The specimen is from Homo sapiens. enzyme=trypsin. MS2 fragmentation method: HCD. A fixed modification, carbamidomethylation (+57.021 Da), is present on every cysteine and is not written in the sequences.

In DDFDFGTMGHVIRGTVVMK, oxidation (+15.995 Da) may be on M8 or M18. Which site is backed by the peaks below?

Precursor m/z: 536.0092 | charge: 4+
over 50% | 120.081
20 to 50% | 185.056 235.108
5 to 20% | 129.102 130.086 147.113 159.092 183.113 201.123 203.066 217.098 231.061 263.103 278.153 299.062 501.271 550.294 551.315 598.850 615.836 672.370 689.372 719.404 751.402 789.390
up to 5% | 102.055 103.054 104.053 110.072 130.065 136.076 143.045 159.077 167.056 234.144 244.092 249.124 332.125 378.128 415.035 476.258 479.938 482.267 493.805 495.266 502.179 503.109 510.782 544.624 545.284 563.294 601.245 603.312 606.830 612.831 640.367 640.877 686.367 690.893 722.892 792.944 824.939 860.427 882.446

The modification is placed on M8, which gives DDFDFGTM(ox)GHVIRGTVVMK. On the basis of y2 at 278.153 and y11^2+ at 598.850, the site that fits is M8, not M18.

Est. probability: 99%
Ions assigned:
104.053  immonium M
110.072  immonium H
120.081  immonium F
129.102  y1-H2O
130.086  y1-NH3
147.113  y1
159.077  GT internal
183.113  TV-H2O internal
201.123  TV internal
203.066  a2
231.061  b2
235.108  DF-CO internal
263.103  DF internal
278.153  y2
378.128  b3
482.267  y13^3+
501.271  y14^3+
550.294  y15^3+
598.850  y11^2+
640.367  y12-CH4SO^2+
672.370  y12^2+
690.893  y13-CH4SO^2+
719.404  y14-CH4SO^2+
722.892  y13^2+
751.402  y14^2+
824.939  y15^2+
882.446  y16^2+